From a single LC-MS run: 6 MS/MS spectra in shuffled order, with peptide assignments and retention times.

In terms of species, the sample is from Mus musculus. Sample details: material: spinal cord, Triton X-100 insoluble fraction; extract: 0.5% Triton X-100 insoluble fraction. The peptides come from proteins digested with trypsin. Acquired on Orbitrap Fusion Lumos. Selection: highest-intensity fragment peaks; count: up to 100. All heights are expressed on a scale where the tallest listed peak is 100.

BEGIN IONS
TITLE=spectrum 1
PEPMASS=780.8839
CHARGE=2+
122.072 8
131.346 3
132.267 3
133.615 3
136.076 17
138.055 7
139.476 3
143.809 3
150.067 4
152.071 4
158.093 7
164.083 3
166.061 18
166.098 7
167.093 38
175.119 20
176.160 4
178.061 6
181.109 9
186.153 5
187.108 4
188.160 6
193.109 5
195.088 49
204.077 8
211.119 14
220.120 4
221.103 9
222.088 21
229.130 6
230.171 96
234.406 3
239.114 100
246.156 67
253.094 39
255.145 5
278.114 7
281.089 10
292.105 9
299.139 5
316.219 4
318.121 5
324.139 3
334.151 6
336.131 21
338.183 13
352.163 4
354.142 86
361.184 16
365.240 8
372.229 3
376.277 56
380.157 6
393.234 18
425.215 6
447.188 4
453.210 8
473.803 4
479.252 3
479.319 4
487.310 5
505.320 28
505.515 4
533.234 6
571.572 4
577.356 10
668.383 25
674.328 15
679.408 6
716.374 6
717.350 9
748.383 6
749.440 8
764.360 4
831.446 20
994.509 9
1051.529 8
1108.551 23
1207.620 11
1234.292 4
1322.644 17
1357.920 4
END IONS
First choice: THDVGGYYYEK(tmt)
Certainty: 99%
Annotation:
136.076 → imm. Y
211.119 → a2
221.103 → b2-H2O
230.171 → tag ion
239.114 → b2
278.114 → internal-GGY
336.131 → b3-H2O
352.163 → internal-HDV
354.142 → b3
376.277 → y1
425.215 → a4
453.210 → b4
487.310 → y2-H2O
505.320 → y2
668.383 → y3
831.446 → y4
994.509 → y5
1051.529 → y6
1108.551 → y7
1207.620 → y8
1322.644 → y9
Recorded at 52.7 min

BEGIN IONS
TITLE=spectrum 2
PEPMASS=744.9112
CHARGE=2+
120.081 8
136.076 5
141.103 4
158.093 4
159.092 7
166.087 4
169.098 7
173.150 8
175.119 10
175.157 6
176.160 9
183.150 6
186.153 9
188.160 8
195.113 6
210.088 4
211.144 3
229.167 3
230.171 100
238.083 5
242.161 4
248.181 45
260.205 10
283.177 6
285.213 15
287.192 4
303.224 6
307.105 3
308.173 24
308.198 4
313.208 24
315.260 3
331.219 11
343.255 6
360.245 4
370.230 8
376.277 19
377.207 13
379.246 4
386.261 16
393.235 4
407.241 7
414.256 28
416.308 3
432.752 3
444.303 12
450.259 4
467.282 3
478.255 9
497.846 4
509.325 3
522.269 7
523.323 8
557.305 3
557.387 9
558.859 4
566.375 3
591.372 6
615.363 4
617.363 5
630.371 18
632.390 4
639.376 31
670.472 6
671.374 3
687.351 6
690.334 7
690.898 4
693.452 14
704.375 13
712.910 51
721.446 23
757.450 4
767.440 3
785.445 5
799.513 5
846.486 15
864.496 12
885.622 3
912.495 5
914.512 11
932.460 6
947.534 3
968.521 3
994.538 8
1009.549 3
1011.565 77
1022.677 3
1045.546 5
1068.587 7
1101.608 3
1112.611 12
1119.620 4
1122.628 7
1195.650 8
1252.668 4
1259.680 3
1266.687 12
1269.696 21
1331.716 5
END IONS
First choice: (tmt)-M(ox)TPPLPARVDF
Certainty: 99%
Annotation:
120.081 → imm. F
166.087 → y1
230.171 → tag ion
377.207 → b1
414.256 → b2-CH4SO
450.259 → a2
478.255 → b2
687.351 → y6-NH3
704.375 → y6
712.910 → prec-CH4SO++
721.446 → b5-CH4SO
757.450 → a5
767.440 → b5-H2O
785.445 → b5
864.496 → b6-H2O
914.512 → y8
994.538 → y9-NH3
1011.565 → y9
1112.611 → y10
Recorded at 85.4 min

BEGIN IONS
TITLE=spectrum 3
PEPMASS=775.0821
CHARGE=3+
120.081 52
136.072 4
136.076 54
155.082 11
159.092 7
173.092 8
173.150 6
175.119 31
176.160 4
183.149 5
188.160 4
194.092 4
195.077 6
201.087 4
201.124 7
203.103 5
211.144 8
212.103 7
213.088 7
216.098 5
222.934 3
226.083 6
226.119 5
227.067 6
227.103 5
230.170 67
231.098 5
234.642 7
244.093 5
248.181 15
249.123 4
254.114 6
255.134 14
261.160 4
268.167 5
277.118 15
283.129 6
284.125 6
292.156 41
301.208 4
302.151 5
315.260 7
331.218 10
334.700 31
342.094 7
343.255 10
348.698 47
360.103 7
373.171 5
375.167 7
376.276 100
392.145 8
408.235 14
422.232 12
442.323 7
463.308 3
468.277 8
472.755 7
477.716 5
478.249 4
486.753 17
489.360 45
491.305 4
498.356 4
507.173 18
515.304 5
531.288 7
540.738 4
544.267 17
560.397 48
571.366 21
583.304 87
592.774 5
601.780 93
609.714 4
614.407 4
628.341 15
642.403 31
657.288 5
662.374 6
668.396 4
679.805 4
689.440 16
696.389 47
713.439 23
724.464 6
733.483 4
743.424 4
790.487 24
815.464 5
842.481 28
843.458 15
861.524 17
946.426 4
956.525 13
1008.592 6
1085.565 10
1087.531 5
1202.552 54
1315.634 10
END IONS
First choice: (tmt)-THDIFEDDIFATEAIK(tmt)
Certainty: 99%
Annotation:
120.081 → imm. F
155.082 → internal-AT-H2O
173.092 → internal-AT
201.087 → internal-EA
203.103 → internal-TE-CO
213.088 → internal-TE-H2O
230.170 → tag ion
231.098 → internal-TE
234.642 → b2++
249.123 → internal-FE-CO
261.160 → internal-IF
277.118 → internal-FE
292.156 → b3++
331.218 → b1
342.094 → internal-EDD-H2O
348.698 → b4++
360.103 → internal-EDD
373.171 → internal-ATEA
376.276 → y1
392.145 → internal-FED
422.232 → b5++
468.277 → b2
486.753 → b6++
489.360 → y2
507.173 → internal-FEDD
544.267 → b7++
560.397 → y3
583.304 → b3
592.774 → b8-H2O++
601.780 → b8++
668.396 → a4
689.440 → y4
696.389 → b4
790.487 → y5
815.464 → a5
843.458 → b5
861.524 → y6
1008.592 → y7
1087.531 → b7
1202.552 → b8
1315.634 → b9
Recorded at 109.4 min

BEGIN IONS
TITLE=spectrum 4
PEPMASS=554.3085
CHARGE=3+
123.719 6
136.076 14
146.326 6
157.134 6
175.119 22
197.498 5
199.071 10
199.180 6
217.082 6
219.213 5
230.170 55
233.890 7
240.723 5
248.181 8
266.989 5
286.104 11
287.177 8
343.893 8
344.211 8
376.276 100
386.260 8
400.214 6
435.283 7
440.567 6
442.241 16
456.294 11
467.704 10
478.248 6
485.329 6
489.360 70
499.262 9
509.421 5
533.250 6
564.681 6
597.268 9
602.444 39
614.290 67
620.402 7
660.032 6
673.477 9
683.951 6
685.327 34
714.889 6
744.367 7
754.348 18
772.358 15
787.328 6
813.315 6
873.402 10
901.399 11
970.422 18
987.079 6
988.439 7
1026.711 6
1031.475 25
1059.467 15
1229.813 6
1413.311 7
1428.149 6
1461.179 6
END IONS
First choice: RDVAGDASESALLK(tmt)
Certainty: 99%
Annotation:
199.071 → internal-SE-H2O
217.082 → internal-SE
230.170 → tag ion
376.276 → y1
442.241 → b4
489.360 → y2
499.262 → b5
597.268 → b6-NH3
602.444 → y3
614.290 → b6
673.477 → y4
685.327 → b7
744.367 → a8
754.348 → b8-H2O
772.358 → b8
873.402 → a9
901.399 → b9
970.422 → b10-H2O
988.439 → b10
1031.475 → a11
1059.467 → b11
Recorded at 66.8 min

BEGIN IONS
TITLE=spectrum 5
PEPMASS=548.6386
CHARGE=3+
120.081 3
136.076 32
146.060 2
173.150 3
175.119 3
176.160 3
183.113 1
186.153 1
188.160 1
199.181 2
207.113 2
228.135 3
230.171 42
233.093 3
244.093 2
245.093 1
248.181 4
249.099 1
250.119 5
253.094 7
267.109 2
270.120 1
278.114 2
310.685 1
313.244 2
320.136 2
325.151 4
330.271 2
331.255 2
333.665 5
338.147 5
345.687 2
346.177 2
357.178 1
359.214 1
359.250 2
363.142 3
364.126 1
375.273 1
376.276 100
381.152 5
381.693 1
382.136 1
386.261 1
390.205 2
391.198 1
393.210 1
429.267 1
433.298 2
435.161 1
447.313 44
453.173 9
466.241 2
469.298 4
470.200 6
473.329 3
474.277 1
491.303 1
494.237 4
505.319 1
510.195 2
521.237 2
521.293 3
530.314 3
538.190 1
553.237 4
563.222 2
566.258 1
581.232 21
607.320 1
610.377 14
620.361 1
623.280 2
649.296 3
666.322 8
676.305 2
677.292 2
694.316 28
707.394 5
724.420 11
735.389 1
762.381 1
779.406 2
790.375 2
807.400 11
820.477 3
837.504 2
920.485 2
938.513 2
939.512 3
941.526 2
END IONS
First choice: AEHDQLLLNYAK(tmt)
Certainty: 99%
Annotation:
136.076 → imm. Y
228.135 → internal-LN
230.171 → tag ion
244.093 → internal-DQ
249.099 → internal-EH-H2O
250.119 → internal-NY-CO
253.094 → internal-HD
267.109 → internal-EH
278.114 → internal-NY
320.136 → b3-H2O
338.147 → b3
357.178 → internal-DQL
359.250 → y1-NH3
364.126 → internal-EHD-H2O
376.276 → y1
381.152 → internal-HDQ
382.136 → internal-EHD
391.198 → internal-LNY
435.161 → b4-H2O
447.313 → y2
453.173 → b4
494.237 → internal-HDQL
510.195 → internal-EHDQ
553.237 → a5
563.222 → b5-H2O
581.232 → b5
610.377 → y3
666.322 → a6
676.305 → b6-H2O
677.292 → b6-NH3
694.316 → b6
707.394 → y4-NH3
724.420 → y4
779.406 → a7
790.375 → b7-NH3
807.400 → b7
820.477 → y5-NH3
837.504 → y5
920.485 → b8
Recorded at 78.3 min

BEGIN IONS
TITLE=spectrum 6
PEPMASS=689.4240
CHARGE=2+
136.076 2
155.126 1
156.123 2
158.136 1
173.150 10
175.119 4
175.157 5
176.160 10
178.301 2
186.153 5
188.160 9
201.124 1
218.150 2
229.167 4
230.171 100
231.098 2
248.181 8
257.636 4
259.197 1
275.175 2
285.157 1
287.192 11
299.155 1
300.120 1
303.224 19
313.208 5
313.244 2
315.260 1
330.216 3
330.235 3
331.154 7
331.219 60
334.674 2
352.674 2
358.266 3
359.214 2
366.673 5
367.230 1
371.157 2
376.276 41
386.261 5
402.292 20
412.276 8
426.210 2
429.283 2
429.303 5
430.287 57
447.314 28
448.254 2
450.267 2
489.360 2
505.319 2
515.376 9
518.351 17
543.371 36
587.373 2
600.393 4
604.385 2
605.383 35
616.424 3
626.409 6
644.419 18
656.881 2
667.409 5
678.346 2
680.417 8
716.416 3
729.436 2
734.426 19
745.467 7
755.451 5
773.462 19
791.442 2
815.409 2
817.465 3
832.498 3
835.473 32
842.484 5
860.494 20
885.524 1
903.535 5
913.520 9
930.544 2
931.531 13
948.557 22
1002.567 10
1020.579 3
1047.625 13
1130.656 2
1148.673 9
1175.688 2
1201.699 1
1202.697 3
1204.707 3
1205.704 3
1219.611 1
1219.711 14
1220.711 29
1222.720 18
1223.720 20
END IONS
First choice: (tmt)-TVLTESAAK(tmt)
Certainty: 99%
Annotation:
230.171 → tag ion
231.098 → internal-TE
303.224 → a1
331.219 → b1
358.266 → y1-H2O
376.276 → y1
402.292 → a2
412.276 → b2-H2O
429.303 → y2-H2O
430.287 → b2
447.314 → y2
515.376 → a3
518.351 → y3
543.371 → b3
587.373 → y4-H2O
605.383 → y4
616.424 → a4
626.409 → b4-H2O
644.419 → b4
680.417 → prec-H2O++
716.416 → y5-H2O
734.426 → y5
745.467 → a5
755.451 → b5-H2O
773.462 → b5
817.465 → y6-H2O
832.498 → a6
835.473 → y6
842.484 → b6-H2O
860.494 → b6
903.535 → a7
913.520 → b7-H2O
930.544 → y7-H2O
931.531 → b7
948.557 → y7
1002.567 → b8
1047.625 → y8
Recorded at 65.5 min